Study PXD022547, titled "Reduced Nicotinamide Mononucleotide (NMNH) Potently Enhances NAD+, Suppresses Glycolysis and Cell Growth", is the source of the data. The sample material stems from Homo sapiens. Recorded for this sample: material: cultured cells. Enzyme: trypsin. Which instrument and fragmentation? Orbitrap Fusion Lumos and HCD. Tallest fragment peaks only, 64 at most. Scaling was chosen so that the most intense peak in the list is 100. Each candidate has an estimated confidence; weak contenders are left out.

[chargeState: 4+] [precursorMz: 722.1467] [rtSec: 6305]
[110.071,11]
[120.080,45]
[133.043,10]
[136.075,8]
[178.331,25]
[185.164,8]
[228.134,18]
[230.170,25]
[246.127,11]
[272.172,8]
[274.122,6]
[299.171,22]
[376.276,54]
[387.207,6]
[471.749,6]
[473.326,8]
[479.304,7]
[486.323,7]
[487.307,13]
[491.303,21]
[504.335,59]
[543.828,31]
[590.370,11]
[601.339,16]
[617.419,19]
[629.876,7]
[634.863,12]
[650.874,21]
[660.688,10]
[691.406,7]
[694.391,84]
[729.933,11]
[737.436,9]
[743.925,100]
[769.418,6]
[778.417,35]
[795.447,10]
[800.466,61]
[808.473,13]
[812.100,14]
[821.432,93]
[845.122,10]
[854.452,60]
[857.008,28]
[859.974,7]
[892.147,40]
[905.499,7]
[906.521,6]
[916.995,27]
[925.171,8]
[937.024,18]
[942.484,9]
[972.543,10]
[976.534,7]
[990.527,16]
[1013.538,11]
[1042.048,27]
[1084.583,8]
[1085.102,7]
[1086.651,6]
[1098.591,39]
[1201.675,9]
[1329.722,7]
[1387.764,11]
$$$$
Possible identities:
* INALTAASEAAC[Carbamidomethyl]LIVSVDETIK[TMT6plex]NPR - 0.99
Modified residues: carbamidomethylation on C12 and a TMT 6/10/11-plex tag on K22 | Elemental formula: C121[13C]4H214N33[15N]O41S | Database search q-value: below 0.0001 | Protein: T-complex protein 1 subunit eta (CCT7, Q99832) | Position in protein: 500-524 | Stretches of unproven order: I1-N2, L4-A10, T20-N23, P24-R25
Fragment ions:
743.925 → y(11)++
694.391 → y(10)++
800.466 → y(12)++
543.828 → y(7)++
857.008 → y(13)++
230.170 → whole tag
299.171 → b(3)
650.874 → y(9)++
937.024 → y(14)++
228.134 → b(2)
601.339 → y(8)++
1387.764 → y(10)
972.543 → y(15)++
133.043 → C(cam) immonium
1201.675 → y(8)
942.484 → b(10)
272.172 → y(2)
479.304 → y(6)++
1329.722 → y(23)++
1086.651 → y(7)
387.207 → internal C[Carbamidomethyl]LI